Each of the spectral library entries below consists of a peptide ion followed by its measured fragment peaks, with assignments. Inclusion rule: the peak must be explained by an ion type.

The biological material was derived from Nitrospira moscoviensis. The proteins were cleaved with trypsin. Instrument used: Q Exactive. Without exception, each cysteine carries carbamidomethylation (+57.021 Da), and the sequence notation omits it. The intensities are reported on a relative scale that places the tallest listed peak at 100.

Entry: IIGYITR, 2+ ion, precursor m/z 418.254
74.061:5 Imm-T
86.097:100 Imm-L/I
112.087:2 Imm-R-17
136.076:2 Imm-Y
158.092:3 y1-17
175.118:10 y1
199.180:28 a2
215.138:1 internal IT
221.092:3 internal GY
227.174:2 b2
259.138:5 y2-17
276.165:2 y2
334.174:2 internal IGY
372.223:2 y3-17
389.250:3 y3
609.332:28 y5
722.415:4 y6
Confidence: 0.99